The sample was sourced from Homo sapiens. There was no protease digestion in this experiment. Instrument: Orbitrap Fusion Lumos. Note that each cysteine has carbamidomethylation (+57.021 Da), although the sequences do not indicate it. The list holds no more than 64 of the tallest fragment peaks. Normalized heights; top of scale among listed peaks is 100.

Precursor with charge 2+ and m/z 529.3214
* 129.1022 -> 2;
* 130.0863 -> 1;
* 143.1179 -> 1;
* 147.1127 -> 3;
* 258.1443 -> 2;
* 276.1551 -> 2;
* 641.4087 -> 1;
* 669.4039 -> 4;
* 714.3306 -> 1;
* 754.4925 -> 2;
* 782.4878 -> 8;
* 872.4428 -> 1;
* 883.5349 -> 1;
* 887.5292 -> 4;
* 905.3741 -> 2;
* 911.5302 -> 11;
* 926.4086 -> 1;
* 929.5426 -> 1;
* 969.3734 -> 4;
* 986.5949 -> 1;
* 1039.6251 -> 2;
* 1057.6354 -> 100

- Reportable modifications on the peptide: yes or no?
  Negative.

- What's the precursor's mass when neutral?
  1056.628 Da, where the mass equals 2 times (m/z − 1.00728).

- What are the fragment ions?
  {"y1 +K": 147.1127, "y2 +E": 276.1551, "y7": 887.5292, "y8 +V": 986.5949, "b6": 669.4039, "b7 +L": 782.4878, "b8 +E": 911.5302, "y1-H2O": 129.1022, "y1-NH3": 130.0863, "y2-H2O": 258.1443, "a2": 143.1179, "a6": 641.4087, "a7": 754.4925, "a8": 883.5349, "precursor": 1057.6354}

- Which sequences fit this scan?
  AVQRTLLEK, probability 0.90 / AVRGSVVLEK, probability 0.05
The evidence is split between these peptides.